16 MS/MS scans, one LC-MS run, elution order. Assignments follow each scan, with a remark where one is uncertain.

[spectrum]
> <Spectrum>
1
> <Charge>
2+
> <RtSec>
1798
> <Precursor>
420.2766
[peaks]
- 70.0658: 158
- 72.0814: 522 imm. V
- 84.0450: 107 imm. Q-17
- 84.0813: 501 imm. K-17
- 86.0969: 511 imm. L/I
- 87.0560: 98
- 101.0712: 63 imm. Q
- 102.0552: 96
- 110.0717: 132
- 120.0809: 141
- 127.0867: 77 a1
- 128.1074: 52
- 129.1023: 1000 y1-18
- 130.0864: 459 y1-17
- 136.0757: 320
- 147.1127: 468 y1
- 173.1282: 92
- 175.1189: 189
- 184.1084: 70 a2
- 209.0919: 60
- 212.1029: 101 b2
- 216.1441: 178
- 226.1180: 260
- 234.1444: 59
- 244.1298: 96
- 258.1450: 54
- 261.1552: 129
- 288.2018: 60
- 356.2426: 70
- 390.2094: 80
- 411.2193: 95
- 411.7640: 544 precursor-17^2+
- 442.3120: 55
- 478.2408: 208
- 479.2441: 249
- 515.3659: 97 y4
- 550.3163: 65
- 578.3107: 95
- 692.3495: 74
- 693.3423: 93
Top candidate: [Delta:H(2)C(2)]-QGLVIRK
Assignment confidence: 80%
Close rivals: other, probability 20%

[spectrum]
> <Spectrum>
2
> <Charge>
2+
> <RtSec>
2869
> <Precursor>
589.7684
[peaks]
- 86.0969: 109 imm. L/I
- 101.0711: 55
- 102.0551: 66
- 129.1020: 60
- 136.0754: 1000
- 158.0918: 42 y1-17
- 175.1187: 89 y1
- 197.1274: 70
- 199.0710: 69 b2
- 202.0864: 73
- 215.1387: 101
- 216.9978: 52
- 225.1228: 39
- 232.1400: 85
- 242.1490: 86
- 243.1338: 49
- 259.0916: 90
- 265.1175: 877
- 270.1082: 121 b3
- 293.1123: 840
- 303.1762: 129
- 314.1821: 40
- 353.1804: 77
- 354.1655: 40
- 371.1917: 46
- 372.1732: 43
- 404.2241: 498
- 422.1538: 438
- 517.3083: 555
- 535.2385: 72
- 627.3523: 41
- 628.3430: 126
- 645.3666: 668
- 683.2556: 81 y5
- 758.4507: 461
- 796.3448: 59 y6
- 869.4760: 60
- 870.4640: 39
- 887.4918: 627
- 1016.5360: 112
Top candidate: [Delta:H(2)C(2)]-DGALIC[Carbamidomethyl]TSC[Carbamidomethyl]R
Assignment confidence: 35%
Close rivals: other, probability 65%

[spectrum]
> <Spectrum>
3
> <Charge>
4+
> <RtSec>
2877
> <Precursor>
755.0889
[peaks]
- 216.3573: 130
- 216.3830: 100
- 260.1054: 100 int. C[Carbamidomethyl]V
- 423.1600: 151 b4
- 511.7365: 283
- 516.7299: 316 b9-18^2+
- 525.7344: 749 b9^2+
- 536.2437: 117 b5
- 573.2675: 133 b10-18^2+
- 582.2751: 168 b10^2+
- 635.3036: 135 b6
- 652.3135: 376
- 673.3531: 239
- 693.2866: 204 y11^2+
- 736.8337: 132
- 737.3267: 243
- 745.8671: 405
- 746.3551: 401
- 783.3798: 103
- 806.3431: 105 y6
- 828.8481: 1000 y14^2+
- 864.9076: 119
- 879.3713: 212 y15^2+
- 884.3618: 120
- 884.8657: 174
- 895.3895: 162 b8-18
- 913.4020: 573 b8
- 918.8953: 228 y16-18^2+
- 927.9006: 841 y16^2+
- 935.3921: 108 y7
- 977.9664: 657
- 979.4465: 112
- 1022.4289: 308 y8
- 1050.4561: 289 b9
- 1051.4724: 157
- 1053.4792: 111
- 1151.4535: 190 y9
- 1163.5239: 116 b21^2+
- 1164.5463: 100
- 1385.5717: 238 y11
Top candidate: [Acetyl]-EGGHIVYDHLPTPSSPHESENEEC[Carbamidomethyl]VR
Assignment confidence: 75%
Close rivals: other, probability 25%

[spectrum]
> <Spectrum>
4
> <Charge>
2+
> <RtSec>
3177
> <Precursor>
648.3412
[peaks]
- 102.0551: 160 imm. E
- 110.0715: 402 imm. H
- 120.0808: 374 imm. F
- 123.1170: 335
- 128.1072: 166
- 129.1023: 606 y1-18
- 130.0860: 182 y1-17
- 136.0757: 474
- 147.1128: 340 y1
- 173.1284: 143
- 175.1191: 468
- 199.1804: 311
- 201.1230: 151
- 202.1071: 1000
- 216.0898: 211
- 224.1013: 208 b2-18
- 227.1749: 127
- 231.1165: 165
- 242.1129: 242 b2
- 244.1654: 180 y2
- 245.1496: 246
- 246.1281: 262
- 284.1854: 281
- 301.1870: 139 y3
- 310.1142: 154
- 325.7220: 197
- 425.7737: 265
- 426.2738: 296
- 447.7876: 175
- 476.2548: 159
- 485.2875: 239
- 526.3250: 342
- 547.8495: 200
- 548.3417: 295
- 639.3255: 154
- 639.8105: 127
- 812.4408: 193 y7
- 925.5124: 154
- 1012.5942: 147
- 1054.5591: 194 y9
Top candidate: [Acetyl]-AQEINHLFGPK
Assignment confidence: 85%
Close rivals: other, probability 15%
Share of listed intensity explained: 31%; Backbone bonds with an ion: 5 of 10; Residues whose order the peaks leave open: A1-Q2, E3-I4, N5-F8

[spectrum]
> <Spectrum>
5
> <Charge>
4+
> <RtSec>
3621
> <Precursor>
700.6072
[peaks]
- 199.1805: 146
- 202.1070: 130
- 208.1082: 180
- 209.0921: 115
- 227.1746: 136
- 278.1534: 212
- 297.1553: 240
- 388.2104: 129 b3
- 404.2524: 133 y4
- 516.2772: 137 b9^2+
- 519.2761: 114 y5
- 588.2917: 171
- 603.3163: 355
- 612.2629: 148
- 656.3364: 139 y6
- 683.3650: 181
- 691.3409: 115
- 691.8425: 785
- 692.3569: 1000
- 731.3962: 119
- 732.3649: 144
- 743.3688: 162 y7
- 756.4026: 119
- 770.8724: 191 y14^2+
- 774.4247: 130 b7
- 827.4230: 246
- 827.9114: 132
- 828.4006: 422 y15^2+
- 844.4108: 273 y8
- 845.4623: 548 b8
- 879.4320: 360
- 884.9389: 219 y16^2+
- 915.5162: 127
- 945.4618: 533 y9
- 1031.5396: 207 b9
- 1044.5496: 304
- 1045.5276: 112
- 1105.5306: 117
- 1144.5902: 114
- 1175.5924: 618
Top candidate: LHHVSSLAWLDEH[Oxidation]TLVTTSHDASVK
Assignment confidence: 70%
Close rivals: other, probability 30%

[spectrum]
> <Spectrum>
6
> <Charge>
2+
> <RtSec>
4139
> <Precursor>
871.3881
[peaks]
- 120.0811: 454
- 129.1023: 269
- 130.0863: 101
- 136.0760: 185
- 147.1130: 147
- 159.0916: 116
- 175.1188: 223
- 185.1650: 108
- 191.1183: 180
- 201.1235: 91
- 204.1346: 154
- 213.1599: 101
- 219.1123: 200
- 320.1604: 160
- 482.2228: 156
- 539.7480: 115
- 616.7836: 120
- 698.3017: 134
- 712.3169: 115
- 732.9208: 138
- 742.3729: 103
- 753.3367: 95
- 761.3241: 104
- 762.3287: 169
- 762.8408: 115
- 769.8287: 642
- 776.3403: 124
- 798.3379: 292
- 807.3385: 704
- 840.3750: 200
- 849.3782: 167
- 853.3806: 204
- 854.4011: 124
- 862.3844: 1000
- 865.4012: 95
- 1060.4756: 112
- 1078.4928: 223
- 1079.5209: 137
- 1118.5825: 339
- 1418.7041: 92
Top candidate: no confident match

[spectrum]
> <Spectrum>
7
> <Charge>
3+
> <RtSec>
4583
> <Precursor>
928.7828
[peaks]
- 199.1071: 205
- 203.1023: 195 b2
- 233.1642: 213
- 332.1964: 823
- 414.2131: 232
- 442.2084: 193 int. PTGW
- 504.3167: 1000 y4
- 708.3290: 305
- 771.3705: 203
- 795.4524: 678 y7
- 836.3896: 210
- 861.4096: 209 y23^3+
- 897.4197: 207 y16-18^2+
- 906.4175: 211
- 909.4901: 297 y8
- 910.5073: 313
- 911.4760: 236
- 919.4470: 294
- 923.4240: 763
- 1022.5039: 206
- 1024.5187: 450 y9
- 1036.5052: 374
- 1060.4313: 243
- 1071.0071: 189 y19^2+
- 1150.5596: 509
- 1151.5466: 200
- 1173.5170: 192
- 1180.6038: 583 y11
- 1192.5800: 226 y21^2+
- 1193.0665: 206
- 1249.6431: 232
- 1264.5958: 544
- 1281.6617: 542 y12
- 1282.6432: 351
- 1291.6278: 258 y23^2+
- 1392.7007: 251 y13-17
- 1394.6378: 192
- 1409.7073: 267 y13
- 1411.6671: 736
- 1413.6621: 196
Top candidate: TTPTGWTLDQ[Deamidated]C[Carbamidomethyl]IQTGVDNPGHPFIK
Assignment confidence: 80%
Close rivals: other, probability 20%

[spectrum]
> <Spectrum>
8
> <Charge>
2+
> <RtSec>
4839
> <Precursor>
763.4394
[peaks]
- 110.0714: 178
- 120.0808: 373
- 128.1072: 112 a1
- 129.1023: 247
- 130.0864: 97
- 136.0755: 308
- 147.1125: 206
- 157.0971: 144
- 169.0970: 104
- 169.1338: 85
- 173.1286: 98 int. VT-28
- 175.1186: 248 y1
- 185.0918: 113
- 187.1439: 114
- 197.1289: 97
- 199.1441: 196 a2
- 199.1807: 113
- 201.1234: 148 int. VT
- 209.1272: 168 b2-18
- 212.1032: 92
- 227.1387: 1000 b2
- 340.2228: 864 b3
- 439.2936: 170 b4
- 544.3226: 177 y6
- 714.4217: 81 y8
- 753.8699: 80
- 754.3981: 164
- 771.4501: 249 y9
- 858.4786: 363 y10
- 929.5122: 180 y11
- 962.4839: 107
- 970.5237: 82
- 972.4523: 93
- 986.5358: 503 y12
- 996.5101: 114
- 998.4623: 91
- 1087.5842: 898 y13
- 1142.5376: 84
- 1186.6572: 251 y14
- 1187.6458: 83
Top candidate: [Acetyl]-LALVTGASGGIGAAVAR
Assignment confidence: 85%
Close rivals: other, probability 15%
Share of listed intensity explained: 64%; Backbone bonds with an ion: 10 of 16; Residues whose order the peaks leave open: L1-A2, G10-I11, G12-A16

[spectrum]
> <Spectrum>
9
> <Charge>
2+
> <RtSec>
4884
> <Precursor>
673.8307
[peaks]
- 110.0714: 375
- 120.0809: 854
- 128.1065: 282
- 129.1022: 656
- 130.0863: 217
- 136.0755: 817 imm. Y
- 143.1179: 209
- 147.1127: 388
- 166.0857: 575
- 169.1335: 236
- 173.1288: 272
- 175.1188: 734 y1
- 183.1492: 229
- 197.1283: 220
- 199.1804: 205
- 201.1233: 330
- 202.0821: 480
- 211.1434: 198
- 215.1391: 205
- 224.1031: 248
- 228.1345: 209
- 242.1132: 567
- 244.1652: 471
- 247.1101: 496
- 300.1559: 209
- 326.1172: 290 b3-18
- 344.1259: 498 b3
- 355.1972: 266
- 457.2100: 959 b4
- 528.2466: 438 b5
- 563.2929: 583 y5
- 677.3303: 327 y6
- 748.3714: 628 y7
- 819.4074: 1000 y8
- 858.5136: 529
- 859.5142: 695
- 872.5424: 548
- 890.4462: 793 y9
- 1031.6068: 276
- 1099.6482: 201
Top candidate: C[Pyro-carbamidomethyl]SILAAANPAYGR
Assignment confidence: 70%
Close rivals: other, probability 30%

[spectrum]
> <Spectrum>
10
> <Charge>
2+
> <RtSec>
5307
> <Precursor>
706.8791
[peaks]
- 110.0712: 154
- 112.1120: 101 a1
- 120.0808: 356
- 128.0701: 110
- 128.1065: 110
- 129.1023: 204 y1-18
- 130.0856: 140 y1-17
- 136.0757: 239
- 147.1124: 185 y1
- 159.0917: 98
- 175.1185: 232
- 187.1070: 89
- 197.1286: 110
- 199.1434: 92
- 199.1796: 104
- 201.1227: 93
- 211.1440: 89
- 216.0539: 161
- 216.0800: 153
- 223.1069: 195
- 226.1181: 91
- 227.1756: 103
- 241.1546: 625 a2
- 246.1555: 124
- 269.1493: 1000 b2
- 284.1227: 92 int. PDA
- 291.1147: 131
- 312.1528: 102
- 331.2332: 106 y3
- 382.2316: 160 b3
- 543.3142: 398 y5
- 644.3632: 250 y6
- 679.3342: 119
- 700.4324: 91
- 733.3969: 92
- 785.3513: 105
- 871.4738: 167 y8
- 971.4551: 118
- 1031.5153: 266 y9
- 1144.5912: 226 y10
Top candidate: [Delta:H(2)C(2)]-LEIC[Carbamidomethyl]NLTPDALK
Assignment confidence: 85%
Close rivals: other, probability 15%
Share of listed intensity explained: 53%; Backbone bonds with an ion: 7 of 11; Residues whose order the peaks leave open: L1-E2, N5-L6, P8-D9, A10-L11

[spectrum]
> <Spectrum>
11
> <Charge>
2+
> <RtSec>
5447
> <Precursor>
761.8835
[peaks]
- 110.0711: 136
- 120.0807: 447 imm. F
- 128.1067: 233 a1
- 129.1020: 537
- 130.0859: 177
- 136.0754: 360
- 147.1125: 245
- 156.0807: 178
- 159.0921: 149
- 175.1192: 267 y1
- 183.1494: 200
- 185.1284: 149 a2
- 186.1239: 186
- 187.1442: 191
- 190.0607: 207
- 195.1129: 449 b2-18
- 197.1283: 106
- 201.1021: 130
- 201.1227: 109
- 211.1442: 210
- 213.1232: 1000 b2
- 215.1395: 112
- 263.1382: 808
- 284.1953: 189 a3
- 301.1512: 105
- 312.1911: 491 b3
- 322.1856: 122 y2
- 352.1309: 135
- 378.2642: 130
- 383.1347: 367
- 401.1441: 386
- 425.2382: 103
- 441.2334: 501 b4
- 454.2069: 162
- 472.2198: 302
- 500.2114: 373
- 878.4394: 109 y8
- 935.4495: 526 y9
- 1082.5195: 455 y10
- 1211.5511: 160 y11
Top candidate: [Acetyl]-LGVEFGDPASSVFR
Assignment confidence: 85%
Close rivals: other, probability 15%
Share of listed intensity explained: 46%; Backbone bonds with an ion: 7 of 13; Residues whose order the peaks leave open: L1-G2, D7-V12

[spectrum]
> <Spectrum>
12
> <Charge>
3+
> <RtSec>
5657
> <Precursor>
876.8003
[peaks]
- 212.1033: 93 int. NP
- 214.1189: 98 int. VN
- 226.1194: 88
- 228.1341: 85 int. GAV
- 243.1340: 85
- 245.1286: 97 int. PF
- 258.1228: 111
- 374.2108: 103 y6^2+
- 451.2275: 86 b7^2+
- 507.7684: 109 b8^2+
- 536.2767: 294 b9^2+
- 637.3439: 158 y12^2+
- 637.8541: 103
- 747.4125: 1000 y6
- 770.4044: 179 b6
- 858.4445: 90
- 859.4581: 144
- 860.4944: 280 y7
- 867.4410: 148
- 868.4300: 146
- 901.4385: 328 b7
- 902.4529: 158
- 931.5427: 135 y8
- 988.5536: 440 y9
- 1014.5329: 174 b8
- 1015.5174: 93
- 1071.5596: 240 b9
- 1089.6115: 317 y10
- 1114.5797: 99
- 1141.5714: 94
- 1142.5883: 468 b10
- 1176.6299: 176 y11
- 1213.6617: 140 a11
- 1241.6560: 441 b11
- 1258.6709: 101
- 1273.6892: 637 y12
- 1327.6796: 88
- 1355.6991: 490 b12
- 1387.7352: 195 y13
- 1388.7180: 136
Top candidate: [Acetyl]-IREESLMLGAVNPSTGALPFQSLR
Assignment confidence: 60%
Close rivals: other, probability 40%

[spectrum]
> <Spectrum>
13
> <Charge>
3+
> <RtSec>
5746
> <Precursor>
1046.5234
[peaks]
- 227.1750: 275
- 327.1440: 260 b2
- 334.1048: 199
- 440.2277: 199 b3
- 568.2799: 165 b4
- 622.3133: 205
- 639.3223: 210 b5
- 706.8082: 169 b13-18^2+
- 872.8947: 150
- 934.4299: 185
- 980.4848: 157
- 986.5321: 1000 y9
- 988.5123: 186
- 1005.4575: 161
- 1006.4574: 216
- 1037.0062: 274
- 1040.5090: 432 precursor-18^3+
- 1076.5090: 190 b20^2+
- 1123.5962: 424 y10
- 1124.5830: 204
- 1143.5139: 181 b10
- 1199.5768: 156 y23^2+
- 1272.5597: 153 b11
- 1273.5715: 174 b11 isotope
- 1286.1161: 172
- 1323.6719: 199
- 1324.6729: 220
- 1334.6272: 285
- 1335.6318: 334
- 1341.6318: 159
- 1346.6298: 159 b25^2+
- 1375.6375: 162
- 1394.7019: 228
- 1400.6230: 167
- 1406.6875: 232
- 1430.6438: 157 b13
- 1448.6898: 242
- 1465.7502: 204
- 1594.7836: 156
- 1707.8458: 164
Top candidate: [Acetyl]-HFLQATGC[Carbamidomethyl]SVESALEAASLHPAQMLGLEK
Assignment confidence: 30%
Close rivals: other, probability 70%

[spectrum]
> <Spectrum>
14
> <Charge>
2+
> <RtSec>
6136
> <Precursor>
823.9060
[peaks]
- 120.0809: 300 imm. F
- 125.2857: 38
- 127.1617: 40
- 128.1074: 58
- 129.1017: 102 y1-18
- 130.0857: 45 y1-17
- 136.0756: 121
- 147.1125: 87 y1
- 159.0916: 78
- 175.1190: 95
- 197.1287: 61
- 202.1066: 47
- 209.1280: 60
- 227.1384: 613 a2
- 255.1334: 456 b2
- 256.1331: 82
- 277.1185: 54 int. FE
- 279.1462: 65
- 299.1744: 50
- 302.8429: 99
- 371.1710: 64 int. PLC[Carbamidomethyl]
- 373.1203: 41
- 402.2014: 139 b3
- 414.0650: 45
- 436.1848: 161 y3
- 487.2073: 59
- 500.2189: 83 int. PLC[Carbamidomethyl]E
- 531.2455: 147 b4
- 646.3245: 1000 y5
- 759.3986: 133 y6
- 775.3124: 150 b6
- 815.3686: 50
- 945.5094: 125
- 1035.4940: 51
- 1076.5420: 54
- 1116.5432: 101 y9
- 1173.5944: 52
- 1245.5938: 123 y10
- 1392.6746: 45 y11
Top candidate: [Delta:H(2)C(2)]-DLFEDELIPLC[Carbamidomethyl]EK
Assignment confidence: 90%
Share of listed intensity explained: 74%; Backbone bonds with an ion: 8 of 12; Residues whose order the peaks leave open: D1-L2, D5-E6, P9-L10, C11-E12

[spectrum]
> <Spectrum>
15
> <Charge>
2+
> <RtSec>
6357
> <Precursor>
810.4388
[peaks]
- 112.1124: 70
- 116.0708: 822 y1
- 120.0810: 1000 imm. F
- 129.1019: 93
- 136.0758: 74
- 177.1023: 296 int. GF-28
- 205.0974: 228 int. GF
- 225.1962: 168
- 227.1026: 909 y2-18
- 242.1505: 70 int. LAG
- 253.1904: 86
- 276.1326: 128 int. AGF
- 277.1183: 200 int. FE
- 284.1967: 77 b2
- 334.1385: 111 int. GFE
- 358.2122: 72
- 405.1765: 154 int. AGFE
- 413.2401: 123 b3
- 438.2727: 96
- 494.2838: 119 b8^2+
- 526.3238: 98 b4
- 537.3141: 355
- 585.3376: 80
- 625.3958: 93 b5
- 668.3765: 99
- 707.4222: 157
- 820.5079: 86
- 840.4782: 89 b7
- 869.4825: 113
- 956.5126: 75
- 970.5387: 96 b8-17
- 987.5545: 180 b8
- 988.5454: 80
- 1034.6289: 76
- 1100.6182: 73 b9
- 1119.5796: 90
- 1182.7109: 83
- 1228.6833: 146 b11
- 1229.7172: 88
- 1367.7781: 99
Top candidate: [Acetyl]-LKEIVTNFLAGFEP
Assignment confidence: 85%
Close rivals: other, probability 15%
Share of listed intensity explained: 70%; Backbone bonds with an ion: 9 of 13; Residues whose order the peaks leave open: L1-K2, T6-N7, A10-G11, F12-E13

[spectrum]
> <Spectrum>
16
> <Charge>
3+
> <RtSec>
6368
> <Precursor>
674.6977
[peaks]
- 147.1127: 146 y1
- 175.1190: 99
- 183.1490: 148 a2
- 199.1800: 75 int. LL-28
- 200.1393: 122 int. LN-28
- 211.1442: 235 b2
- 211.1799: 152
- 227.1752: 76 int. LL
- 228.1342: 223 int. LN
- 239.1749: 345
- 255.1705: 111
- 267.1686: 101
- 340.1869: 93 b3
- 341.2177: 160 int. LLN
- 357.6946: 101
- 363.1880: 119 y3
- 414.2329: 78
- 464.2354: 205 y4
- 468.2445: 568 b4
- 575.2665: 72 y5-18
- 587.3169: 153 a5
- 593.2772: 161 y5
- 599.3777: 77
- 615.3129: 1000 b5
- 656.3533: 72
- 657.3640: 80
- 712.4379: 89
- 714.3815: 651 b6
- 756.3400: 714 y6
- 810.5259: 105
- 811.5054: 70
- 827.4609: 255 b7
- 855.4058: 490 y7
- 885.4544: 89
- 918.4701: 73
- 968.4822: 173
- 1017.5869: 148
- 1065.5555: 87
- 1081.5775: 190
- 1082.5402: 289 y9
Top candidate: [Delta:H(2)C(2)]-LAEQFVLLNLVYETTDK
Assignment confidence: 90%
Share of listed intensity explained: 73%; Backbone bonds with an ion: 13 of 16; Residues whose order the peaks leave open: L1-A2, N9-L10, T15-D16

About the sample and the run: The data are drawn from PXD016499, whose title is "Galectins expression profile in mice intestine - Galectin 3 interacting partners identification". Sample from Mus musculus. The sample: strain: C57BL/6; material: jejunum enterocytes. Digest: trypsin. Precursor fragmentation: HCD.